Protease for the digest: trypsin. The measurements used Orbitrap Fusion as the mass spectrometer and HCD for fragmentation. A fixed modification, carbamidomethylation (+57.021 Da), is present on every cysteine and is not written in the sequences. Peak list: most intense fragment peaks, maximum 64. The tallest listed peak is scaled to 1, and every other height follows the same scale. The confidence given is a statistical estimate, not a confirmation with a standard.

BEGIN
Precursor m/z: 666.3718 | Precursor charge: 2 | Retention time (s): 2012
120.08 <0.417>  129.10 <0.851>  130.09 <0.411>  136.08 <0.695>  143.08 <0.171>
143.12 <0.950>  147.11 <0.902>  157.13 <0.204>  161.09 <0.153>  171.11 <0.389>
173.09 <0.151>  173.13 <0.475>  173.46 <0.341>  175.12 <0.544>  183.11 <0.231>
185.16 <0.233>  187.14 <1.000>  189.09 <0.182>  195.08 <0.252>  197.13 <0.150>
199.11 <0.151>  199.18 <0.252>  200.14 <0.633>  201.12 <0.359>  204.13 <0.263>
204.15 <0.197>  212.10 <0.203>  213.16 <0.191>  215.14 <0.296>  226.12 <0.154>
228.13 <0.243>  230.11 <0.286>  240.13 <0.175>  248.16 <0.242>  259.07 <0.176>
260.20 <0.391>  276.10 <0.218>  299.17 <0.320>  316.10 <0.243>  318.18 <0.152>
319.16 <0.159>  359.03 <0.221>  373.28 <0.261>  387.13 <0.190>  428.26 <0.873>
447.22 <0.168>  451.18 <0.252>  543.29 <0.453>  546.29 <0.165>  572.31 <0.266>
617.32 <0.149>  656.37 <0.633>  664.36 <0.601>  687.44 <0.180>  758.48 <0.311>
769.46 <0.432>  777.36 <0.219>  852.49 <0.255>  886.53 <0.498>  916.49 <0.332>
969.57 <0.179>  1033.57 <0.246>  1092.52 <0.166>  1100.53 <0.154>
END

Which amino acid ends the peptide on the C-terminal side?
That is lysine (K).

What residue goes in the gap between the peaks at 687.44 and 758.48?
The two peaks differ by 71.04; this matches alanine (A), residue mass 71.04.

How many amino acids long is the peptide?
The peptide has 13 residues.

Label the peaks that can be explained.
147.11: y1, 260.20: y2, 373.28: y3, 687.44: y6, 758.48: y7, 886.53: y9, 1033.57: y10, 171.11: b2, 299.17: b3, 129.10: y1-H2O, 130.09: y1-NH3, 969.57: y10-CH4SO, 572.31: y11-H2O++, 143.12: a2, 276.10: int M[+15.9949]GA

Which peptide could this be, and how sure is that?
GIQM[+15.9949]GAANSILIK
Probability correct: 0.99

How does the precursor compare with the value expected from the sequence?
That is an error of +0.9 ppm, since the calculated m/z is 666.3712.